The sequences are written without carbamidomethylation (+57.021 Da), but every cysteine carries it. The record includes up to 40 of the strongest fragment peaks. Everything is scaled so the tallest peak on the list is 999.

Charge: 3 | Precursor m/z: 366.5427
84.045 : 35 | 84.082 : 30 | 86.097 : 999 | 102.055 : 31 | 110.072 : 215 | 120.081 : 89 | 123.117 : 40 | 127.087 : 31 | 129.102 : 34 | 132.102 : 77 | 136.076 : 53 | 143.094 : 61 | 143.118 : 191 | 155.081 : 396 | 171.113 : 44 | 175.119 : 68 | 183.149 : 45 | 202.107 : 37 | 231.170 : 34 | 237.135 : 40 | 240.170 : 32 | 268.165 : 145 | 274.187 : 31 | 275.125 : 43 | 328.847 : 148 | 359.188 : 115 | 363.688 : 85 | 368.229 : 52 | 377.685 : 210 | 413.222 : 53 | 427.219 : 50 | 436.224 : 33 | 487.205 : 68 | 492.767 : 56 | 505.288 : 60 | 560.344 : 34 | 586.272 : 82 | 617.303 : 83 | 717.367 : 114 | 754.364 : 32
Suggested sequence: LPGLPDHHVL (prob. 0.99)
PTMs: none
Formula: C51H80N14O13
Calculated mass: 1096.6029 Da
Error: +3.0 ppm
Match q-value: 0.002
Neutral mass: 1096.606 Da
Termini: one end was not made by the enzyme
Order not shown by the fragments: P2-G3, P5-D6
What each peak is:
| m/z | ion |
|---|---|
| 86.097 | imm. L/I |
| 110.072 | imm. H |
| 127.087 | internal PG-CO |
| 132.102 | y1 |
| 143.118 | internal GL-CO |
| 155.081 | internal PG |
| 171.113 | internal GL |
| 183.149 | a2 |
| 231.170 | y2 |
| 237.135 | internal HV |
| 240.170 | a3 |
| 268.165 | b3 |
| 275.125 | internal HH |
| 328.847 | y9 3+ |
| 359.188 | y6 2+ |
| 368.229 | y3 |
| 487.205 | internal PDHH |
| 492.767 | y9 2+ |
| 505.288 | y4 |
| 586.272 | internal PDHHV |
| 617.303 | internal PGLPDH |
| 717.367 | y6 |

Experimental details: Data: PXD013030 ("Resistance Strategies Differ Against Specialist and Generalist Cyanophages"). Recorded for this sample: organism: Synechococcus; treatment: cyanophage infection. Digestion of the proteins employed trypsin. Run on Q Exactive, fragmented with HCD.